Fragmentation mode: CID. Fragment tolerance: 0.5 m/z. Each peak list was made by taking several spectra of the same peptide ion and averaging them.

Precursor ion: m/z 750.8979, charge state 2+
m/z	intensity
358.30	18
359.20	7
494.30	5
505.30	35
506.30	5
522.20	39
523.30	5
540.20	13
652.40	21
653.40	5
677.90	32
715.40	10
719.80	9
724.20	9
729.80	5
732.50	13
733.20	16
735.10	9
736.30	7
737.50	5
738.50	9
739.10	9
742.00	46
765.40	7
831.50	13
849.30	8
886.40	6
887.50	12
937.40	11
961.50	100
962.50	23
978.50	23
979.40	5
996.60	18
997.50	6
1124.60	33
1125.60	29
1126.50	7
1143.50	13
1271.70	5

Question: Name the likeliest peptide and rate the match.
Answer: AGTFYPVIFFPNK, almost certain, 99%

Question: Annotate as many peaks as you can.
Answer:
y3 358.30
y4 505.30
y4 isotope 506.30
b5-H2O 522.20
b5-H2O isotope 523.30
b5 540.20
y5 652.40
y5 isotope 653.40
y11-H2O²⁺ 677.90
y12²⁺ 715.40
parent-H2O²⁺ 742.00
y6 765.40
b8-H2O 831.50
b8 849.30
y8 961.50
y8 isotope 962.50
b9-H2O 978.50
b9-H2O isotope 979.40
b9 996.60
b9 isotope 997.50
y9 1124.60
b10 1143.50
y10 1271.70

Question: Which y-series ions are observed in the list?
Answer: y3, y4, y5, y6, y8, y9, y10 and y12.

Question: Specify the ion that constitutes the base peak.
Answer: The identity of the m/z 961.50 peak is y8: the last 8 residues (PVIFFPNK), charge 1+.

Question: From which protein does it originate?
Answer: PWWP domain-containing protein2 (pdp2, O94312), residues 161 to 173.